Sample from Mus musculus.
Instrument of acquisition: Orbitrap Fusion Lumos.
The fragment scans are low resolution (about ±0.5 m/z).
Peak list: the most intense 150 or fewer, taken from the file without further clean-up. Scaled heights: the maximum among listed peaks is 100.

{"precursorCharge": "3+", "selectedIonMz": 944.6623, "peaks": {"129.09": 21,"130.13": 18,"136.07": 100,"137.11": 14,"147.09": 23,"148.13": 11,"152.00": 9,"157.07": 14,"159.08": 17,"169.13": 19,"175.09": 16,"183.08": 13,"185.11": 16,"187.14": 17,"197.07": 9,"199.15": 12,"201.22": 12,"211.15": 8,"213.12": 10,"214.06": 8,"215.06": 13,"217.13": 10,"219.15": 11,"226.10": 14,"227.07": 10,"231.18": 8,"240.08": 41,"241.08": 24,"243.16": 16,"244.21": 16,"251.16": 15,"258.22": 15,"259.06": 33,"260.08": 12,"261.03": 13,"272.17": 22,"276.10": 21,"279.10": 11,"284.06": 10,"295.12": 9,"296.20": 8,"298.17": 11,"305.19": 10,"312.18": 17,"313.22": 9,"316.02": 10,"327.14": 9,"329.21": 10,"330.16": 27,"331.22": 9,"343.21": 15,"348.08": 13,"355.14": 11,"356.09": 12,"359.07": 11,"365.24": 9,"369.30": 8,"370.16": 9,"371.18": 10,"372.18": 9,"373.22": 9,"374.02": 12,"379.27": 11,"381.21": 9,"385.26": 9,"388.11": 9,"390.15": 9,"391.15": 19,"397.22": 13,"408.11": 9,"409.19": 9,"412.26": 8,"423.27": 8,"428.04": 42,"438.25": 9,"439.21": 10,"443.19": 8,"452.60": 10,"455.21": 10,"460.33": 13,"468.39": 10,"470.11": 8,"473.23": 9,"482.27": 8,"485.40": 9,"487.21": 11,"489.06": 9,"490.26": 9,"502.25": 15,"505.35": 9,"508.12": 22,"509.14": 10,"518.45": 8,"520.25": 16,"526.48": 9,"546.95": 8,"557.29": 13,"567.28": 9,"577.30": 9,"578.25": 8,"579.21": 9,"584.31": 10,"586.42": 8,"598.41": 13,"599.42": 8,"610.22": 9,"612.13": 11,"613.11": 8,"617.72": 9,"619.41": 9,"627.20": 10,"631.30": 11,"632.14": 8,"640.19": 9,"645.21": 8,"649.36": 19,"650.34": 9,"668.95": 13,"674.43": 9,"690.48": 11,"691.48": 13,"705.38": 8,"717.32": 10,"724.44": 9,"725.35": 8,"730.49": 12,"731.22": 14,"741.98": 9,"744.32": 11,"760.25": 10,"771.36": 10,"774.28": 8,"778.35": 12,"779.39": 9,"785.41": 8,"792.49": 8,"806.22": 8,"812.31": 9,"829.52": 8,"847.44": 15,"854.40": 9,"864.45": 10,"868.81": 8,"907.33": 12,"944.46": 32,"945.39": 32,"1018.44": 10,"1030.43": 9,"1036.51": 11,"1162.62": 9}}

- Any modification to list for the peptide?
  Yes, it carries phosphorylation on S13 and phosphorylation on S14.

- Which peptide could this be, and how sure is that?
  VSALEEDMDDVES[Phospho]S[Phospho]EEEEEEDEK
Confidence: 98%

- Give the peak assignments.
  y1 147.09
a2 159.08
b2-H2O 169.13
b2 187.14
b3-H2O 240.08
y2-NH3 259.06
y2 276.10
b4 371.18
y3 391.15
b5-H2O 482.27
y4-H2O 502.25
y4 520.25
y5-H2O 631.30
y5 649.36
y5 isotope 650.34
b7 744.32
y6 778.35
b14-H3PO4++ 785.41
y13++ 864.45
y7 907.33
y8-H2O 1018.44

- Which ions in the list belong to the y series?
  y1, y2, y3, y4, y5, y6, y7 and y13.

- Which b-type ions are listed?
  b2, b4 and b7.

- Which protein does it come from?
  Pre-mRNA-splicing factor 38A (Prpf38a, Q4FK66), residues 181 to 203.

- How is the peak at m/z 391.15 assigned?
  At m/z 391.15: y3, corresponding to the last 3 residues (DEK), charge 1+.